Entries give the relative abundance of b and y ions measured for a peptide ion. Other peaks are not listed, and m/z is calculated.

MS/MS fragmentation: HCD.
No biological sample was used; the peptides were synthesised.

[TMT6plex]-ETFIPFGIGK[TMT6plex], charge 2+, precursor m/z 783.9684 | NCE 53
    359.21;100.00 [b1+]
    376.28;10.00 [y1+]
    433.30;18.99 [y2+]
    460.26;83.01 [b2+]
    546.38;3.00 [y3+]
    603.40;7.00 [y4+]
    607.33;23.00 [b3+]
    720.41;2.00 [b4+]
    750.47;2.00 [y5+]
    847.52;2.00 [y6+]

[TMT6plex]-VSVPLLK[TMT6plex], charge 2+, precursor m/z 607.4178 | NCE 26
    329.24;27.00 [b1+]
    376.28;15.00 [y1+]
    416.27;14.00 [b2+]
    489.36;5.00 [y2+]
    515.34;72.02 [b3+]
    699.50;100.00 [y4+]
    725.48;5.00 [b5+]
    798.57;8.00 [y5+]
    838.56;11.00 [b6+]
    885.60;34.01 [y6+]

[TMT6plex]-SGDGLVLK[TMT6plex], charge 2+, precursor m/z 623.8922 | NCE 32
    317.20;11.00 [b1+]
    374.22;4.00 [b2+]
    376.28;40.99 [y1+]
    489.25;100.00 [b3+]
    489.36;27.00 [y2+]
    546.27;7.00 [b4+]
    588.43;16.00 [y3+]
    659.36;20.00 [b5+]
    701.51;4.00 [y4+]
    758.42;17.00 [b6+]
    758.53;75.98 [y5+]
    871.51;22.00 [b7+]
    873.56;5.00 [y6+]
    930.58;12.00 [y7+]

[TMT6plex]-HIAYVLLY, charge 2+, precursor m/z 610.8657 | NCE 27
    182.08;6.00 [y1+]
    295.17;17.00 [y2+]
    357.71;31.01 [b4++]
    367.23;1.00 [b1+]
    407.24;100.00 [b5++]
    408.25;3.00 [y3+]
    463.79;42.99 [b6++]
    480.31;2.00 [b2+]
    520.33;4.00 [b7++]
    551.35;8.00 [b3+]
    714.41;26.00 [b4+]
    813.48;64.99 [b5+]
    926.57;64.01 [b6+]
    1039.65;5.00 [b7+]

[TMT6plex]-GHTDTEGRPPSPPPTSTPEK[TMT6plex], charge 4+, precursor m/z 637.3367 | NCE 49
    212.63;24.00 [b2++]
    263.15;12.00 [b3++]
    287.19;33.01 [b1+]
    301.69;20.00 [y3++]
    320.67;38.99 [b4++]
    361.85;8.00 [b8+++]
    371.19;7.00 [b5++]
    376.28;100.00 [y1+]
    394.20;12.00 [b9+++]
    424.25;49.00 [b2+]
    455.56;6.00 [b11+++]
    505.32;79.00 [y2+]
    525.30;6.00 [b3+]
    542.27;31.01 [b8++]
    590.80;7.00 [b9++]
    602.37;96.00 [y3+]
    639.33;9.00 [b10++]
    640.33;43.99 [b4+]
    682.84;49.00 [b11++]
    703.42;7.00 [y4+]
    741.37;6.00 [b5+]
    790.45;9.00 [y5+]
    870.42;9.00 [b6+]
    927.44;9.00 [b7+]
    988.55;5.00 [y7+]
    1083.54;5.00 [b8+]

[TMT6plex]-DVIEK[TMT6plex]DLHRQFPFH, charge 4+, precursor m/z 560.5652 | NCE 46
    156.08;100.00 [y1+]
    303.15;4.00 [y2+]
    345.20;22.00 [b1+]
    400.20;3.00 [y3+]
    444.27;17.00 [b2+]
    470.28;1.00 [b8+++]
    522.31;11.00 [b9+++]
    541.29;3.00 [y8++]
    557.35;7.00 [b3+]
    565.00;4.00 [b10+++]
    579.84;42.99 [b6++]
    614.02;2.00 [b11+++]
    636.38;10.00 [b7++]
    646.37;1.00 [b12+++]
    686.39;8.00 [b4+]
    704.91;8.00 [b8++]
    782.96;1.00 [b9++]
    898.49;4.00 [y12++]

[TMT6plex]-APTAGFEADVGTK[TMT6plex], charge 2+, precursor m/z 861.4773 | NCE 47
    301.21;100.00 [b1+]
    376.28;37.99 [y1+]
    398.26;11.00 [b2+]
    477.32;14.00 [y2+]
    499.31;18.99 [b3+]
    534.34;34.01 [y3+]
    570.34;10.00 [b4+]
    627.37;17.00 [b5+]
    633.41;24.00 [y4+]
    748.44;5.00 [y5+]
    774.43;5.00 [b6+]
    819.48;4.00 [y6+]
    903.48;4.00 [b7+]
    948.52;2.00 [y7+]
    1089.54;5.00 [b9+]